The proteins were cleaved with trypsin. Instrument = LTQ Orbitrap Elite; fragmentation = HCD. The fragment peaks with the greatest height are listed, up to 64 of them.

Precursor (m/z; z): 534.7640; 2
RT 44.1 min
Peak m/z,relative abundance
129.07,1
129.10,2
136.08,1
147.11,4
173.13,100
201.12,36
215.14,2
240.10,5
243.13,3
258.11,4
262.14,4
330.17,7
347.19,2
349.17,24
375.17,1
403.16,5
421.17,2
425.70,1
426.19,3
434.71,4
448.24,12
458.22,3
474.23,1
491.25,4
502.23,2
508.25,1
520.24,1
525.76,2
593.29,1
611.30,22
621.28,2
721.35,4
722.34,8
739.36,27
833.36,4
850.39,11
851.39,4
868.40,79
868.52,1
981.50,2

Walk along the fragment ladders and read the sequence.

Precursor m/z 534.7640 at 2+ works out to 1067.513 Da neutral mass.

From a start of water plus a proton (19.018), the y ions read from the C-terminal end:
y1 147.11: +128.09 = K
y2 262.14: +115.03 = D
y3 349.17: +87.03 = S
y4 448.24: +99.07 = V
y5 611.30: +163.06 = Y
y6 739.36: +128.06 = Q
y7 868.40: +129.04 = E
Remainder from the last y ion to MH+: 200.12 = possibly L/I + S, or T + V

b ladder, read from the N-terminal end, beginning with a proton (1.007):
b2 201.12: +200.11 = possibly L/I + S, or T + V
b3 330.17: +129.05 = E
b4 458.22: +128.05 = Q

From these steps alone: <200.11>EQYVSDK.

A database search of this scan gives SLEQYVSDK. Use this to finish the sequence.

The gap of 200.11 is SL, calculated 200.116.
The peptide's calculated mass is 1067.514 Da.

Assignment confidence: near certain
Interpreted peaks:
129.10 → y_1-H2O
136.08 → Y immonium
147.11 → y_1
173.13 → a_2
201.12 → b_2
215.14 → internal LE-CO
240.10 → internal EQ-H2O
243.13 → internal LE
258.11 → internal EQ
262.14 → y_2
330.17 → b_3
349.17 → y_3
403.16 → internal EQY-H2O
421.17 → internal EQY
425.70 → y_7-H2O 2+
426.19 → y_7-NH3 2+
434.71 → y_7 2+
448.24 → y_4
458.22 → b_4
491.25 → y_8 2+
520.24 → internal EQYV
525.76 → precursor-H2O 2+
593.29 → y_5-H2O
611.30 → y_5
721.35 → y_6-H2O
722.34 → y_6-NH3
739.36 → y_6
850.39 → y_7-H2O
868.40 → y_7